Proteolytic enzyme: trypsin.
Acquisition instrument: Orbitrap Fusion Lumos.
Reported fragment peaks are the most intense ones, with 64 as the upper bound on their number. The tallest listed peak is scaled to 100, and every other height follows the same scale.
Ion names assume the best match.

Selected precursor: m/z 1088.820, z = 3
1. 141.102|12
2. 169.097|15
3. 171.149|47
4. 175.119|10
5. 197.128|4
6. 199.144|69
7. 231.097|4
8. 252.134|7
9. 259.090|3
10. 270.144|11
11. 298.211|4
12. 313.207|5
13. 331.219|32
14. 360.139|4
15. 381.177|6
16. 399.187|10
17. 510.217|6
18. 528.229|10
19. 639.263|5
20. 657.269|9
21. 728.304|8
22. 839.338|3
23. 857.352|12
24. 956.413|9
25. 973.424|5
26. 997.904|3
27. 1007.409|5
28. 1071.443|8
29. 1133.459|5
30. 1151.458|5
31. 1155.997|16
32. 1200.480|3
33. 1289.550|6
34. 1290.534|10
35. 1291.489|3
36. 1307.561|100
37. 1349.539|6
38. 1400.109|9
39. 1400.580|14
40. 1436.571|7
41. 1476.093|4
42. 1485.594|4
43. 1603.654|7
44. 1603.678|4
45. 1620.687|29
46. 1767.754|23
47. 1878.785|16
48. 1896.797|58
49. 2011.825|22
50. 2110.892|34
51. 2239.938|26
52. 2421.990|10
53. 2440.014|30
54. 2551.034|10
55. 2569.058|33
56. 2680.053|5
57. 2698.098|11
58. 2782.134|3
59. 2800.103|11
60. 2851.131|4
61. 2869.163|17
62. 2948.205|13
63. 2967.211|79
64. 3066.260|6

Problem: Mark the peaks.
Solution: y1 +R (175.119), y2 +R (331.219), y11 (1307.561), y14 +PTD (1620.687), y15 +F (1767.754), y16 +E (1896.797), y17 +D (2011.825), y18 +V (2110.892), y19 +E (2239.938), y20(2+) +A (1155.997), y21 +E (2440.014), y22 +E (2569.058), y23 +E (2698.098), y26 +PAT (2967.211), b2 +VV (199.144), b3 +V (298.211), y2-18 (313.207), y8-17 (973.424), y11-18 (1289.550), y11-17 (1290.534), y14-17 (1603.654), y16-18 (1878.785), y17-17(2+) (997.904), y21-18 (2421.990), y22-18 (2551.034), y24-17 (2782.134), a2 (171.149), int. PA-28 (141.102), int. PA (169.097), int. VP (197.128), int. TE (231.097), int. PAT-18 (252.134), int. EE (259.090), int. PAT (270.144), int. TEE (360.139), int. PATE (399.187), int. PATEE (528.229), int. PATEEE (657.269)

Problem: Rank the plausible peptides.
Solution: VVVPATEEEAEVDEFPTDGEMSAQEEDRR - 0.99